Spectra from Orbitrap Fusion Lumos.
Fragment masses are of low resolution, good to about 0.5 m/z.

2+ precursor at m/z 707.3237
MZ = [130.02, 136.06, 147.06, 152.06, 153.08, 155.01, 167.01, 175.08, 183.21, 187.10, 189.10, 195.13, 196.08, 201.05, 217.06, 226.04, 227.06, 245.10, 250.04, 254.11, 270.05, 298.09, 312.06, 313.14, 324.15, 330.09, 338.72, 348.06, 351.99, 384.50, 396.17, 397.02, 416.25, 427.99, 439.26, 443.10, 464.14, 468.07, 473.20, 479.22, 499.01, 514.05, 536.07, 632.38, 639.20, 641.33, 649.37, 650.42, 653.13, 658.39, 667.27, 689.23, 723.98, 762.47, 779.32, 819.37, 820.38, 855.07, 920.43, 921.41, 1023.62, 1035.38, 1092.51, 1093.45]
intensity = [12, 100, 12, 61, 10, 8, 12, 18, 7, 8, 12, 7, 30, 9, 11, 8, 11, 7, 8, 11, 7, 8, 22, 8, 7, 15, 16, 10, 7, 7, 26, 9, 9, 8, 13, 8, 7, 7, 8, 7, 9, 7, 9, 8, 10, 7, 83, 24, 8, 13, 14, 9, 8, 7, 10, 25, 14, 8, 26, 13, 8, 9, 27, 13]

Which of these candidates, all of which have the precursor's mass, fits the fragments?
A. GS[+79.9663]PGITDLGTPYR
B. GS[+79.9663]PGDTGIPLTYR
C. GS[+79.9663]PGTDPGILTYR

Best fit: B

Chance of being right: 99%
What each peak is: imm Y at 136.06, y5 at 649.37, y10 at 1092.51, b5-H3PO4 at 396.17, y8 at 920.43, y7 at 819.37, y5 iso1 at 650.42, y1 at 175.08, b8-H3PO4 at 667.27, y7 iso1 at 820.38, y8 iso1 at 921.41, y3 at 439.26, y10 iso1 at 1093.45, precursor-H3PO4 2+ at 658.39, y9 at 1035.38, b5-H3PO4 iso1 at 397.02, y5-NH3 at 632.38, y6 at 762.47